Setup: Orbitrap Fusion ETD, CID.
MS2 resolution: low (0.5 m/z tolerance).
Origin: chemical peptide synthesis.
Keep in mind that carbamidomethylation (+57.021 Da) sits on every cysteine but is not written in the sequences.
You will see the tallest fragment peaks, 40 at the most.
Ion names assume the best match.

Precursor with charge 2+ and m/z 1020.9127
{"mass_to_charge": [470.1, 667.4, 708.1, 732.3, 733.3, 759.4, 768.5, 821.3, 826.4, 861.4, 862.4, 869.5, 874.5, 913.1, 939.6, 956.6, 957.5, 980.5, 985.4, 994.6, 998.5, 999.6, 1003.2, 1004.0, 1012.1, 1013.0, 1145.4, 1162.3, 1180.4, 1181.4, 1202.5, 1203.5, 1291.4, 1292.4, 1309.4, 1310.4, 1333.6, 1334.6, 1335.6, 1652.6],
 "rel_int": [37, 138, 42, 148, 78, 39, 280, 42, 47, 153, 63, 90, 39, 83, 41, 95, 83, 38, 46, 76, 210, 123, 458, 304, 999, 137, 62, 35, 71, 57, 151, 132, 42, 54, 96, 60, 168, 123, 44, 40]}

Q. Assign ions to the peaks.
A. 1012.1 -> prec-H2O++; 768.5 -> y13++; 998.5 -> y8; 1333.6 -> y11; 861.4 -> y7; 1202.5 -> y10; 732.3 -> y6; 667.4 -> y11++; 1203.5 -> y10 iso1; 1334.6 -> y11 iso1; 999.6 -> y8 iso1; 1309.4 -> b12; 956.6 -> y17++; 869.5 -> y15++; 913.1 -> y16++; 733.3 -> y6 iso1; 1180.4 -> b11; 862.4 -> y7 iso1; 1145.4 -> y9; 1310.4 -> b12 iso1; 1181.4 -> b11 iso1; 1292.4 -> b12-NH3; 1291.4 -> b12-H2O; 821.3 -> b8-H2O; 708.1 -> b7; 1652.6 -> b15; 759.4 -> y13-H2O++; 980.5 -> y8-H2O; 1162.3 -> b11-H2O

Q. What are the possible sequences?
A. ESSSDSDMGFHESQQNQK
Match confidence: firm, 99%

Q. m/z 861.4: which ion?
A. The peak at m/z 861.4 is assigned to y7, which represents the last 7 residues (ESQQNQK), charge 1+.

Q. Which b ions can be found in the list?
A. b7, b11, b12 and b15.